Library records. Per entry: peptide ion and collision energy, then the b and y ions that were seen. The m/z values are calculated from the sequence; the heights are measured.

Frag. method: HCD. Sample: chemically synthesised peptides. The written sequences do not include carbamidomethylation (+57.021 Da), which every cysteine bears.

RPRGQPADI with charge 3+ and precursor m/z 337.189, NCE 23
132.10 : 78 [y1]; 234.15 : 2 [b4++]; 247.13 : 30 [y2]; 254.16 : 3 [b2]; 298.17 : 163 [b5++]
346.70 : 16 [b6++]; 382.22 : 141 [b7++]; 439.73 : 1000 [b8++]; 467.28 : 3 [b4]; 692.40 : 2 [b6]

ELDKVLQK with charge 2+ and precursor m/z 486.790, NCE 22
147.11 : 746 [y1]; 243.13 : 316 [b2]; 275.17 : 229 [y2]; 308.21 : 140 [y5++]; 358.16 : 82 [b3]
365.73 : 274 [y6++]; 388.26 : 303 [y3]; 422.27 : 540 [y7++]; 585.32 : 154 [b5]; 615.42 : 255 [y5]
698.41 : 192 [b6]; 730.45 : 1000 [y6]; 826.47 : 394 [b7]

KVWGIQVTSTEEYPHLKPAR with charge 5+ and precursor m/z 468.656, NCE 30
172.11 : 32 [y3++]; 175.12 : 102 [y1]; 228.17 : 61 [b2]; 343.21 : 454 [y3]; 356.71 : 98 [b6++]
361.23 : 407 [y6++]; 409.75 : 1000 [y7++]; 414.25 : 67 [b3]; 447.57 : 71 [y11+++]; 471.27 : 518 [b4]
491.29 : 357 [y8++]; 555.81 : 568 [y9++]; 584.36 : 673 [b5]; 620.33 : 635 [y10++]; 670.85 : 636 [y11++]
712.41 : 301 [b6]; 714.37 : 490 [y12++]; 721.45 : 142 [y6]; 764.89 : 186 [y13++]; 811.48 : 70 [b7]
818.50 : 462 [y7]; 981.56 : 72 [y8]

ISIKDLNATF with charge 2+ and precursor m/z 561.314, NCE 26
166.09 : 917 [y1]; 201.12 : 264 [b2]; 267.13 : 695 [y2]; 338.17 : 44 [y3]; 392.73 : 164 [b7++]
428.25 : 316 [b8++]; 478.77 : 277 [b9++]; 557.33 : 38 [b5]; 670.41 : 151 [b6]; 784.46 : 311 [b7]
808.42 : 140 [y7]; 855.49 : 1000 [b8]; 921.50 : 292 [y8]; 956.54 : 509 [b9]; 1008.54 : 192 [y9]

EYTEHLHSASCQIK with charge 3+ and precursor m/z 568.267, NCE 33
147.11 : 513 [y1]; 260.20 : 192 [y2]; 293.11 : 113 [b2]; 318.16 : 20 [y5++]; 388.26 : 51 [y3]
455.71 : 58 [b7++]; 465.73 : 221 [y8++]; 499.22 : 28 [b8++]; 522.27 : 196 [y9++]; 548.29 : 116 [y4]
578.26 : 45 [b10++]; 590.80 : 623 [y10++]; 635.32 : 443 [y5]; 655.32 : 300 [y11++]; 658.27 : 187 [b11++]
660.26 : 25 [b5]; 705.84 : 1000 [y12++]; 706.36 : 983 [y6]; 773.35 : 37 [b6]; 787.38 : 142 [y13++]
793.39 : 784 [y7]; 930.45 : 509 [y8]; 1043.53 : 124 [y9]

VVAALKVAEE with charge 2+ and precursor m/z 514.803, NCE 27
148.06 : 121 [y1]; 199.14 : 792 [b2]; 270.18 : 173 [b3]; 277.10 : 27 [y2]; 341.22 : 68 [b4]
344.70 : 5 [y6++]; 348.14 : 10 [y3]; 380.22 : 6 [y7++]; 415.73 : 22 [y8++]; 441.28 : 5 [b9++]
447.21 : 18 [y4]; 454.30 : 30 [b5]; 465.27 : 33 [y9++]; 575.30 : 120 [y5]; 582.40 : 15 [b6]
681.47 : 23 [b7]; 688.39 : 165 [y6]; 752.50 : 41 [b8]; 759.42 : 191 [y7]; 830.46 : 1000 [y8]
881.55 : 36 [b9]; 929.53 : 52 [y9]

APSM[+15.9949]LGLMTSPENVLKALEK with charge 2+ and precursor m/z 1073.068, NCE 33
147.11 : 256 [y1]; 256.13 : 153 [b3]; 276.16 : 184 [y2]; 389.24 : 215 [y3]; 403.16 : 742 [b4]
460.28 : 641 [y4]; 516.25 : 487 [b5]; 573.27 : 499 [b6]; 588.37 : 853 [y5]; 686.35 : 465 [b7]
701.46 : 426 [y6]; 730.39 : 152 [y13++]; 817.39 : 193 [b8]; 878.95 : 197 [b17++]; 914.57 : 169 [y8]
1037.55 : 211 [y19++]; 1140.66 : 1000 [y10]; 1227.69 : 697 [y11]; 1328.74 : 961 [y12]; 1459.78 : 670 [y13]
1629.89 : 538 [y15]

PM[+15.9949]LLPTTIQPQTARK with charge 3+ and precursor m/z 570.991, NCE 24
147.11 : 35 [y1]; 245.10 : 65 [b2]; 350.71 : 350 [y6++]; 358.18 : 65 [b3]; 414.74 : 42 [y7++]
471.26 : 190 [b4]; 475.30 : 22 [y4]; 521.80 : 12 [y9++]; 572.33 : 36 [y10++]; 603.36 : 21 [y5]
620.85 : 302 [y11++]; 669.36 : 37 [b6]; 677.40 : 76 [y12++]; 700.41 : 1000 [y6]; 733.94 : 197 [y13++]
770.41 : 304 [b7]; 807.46 : 64 [y14++]; 828.47 : 191 [y7]; 883.50 : 119 [b8]; 1011.55 : 86 [b9]

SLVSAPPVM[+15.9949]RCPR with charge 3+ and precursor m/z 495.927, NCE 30
175.12 : 35 [y1]; 201.12 : 502 [b2]; 272.17 : 19 [y2]; 300.19 : 68 [b3]; 466.23 : 27 [y7++]
514.76 : 384 [y8++]; 550.28 : 217 [y9++]; 593.79 : 1000 [y10++]; 643.33 : 980 [y11++]; 699.87 : 10 [y12++]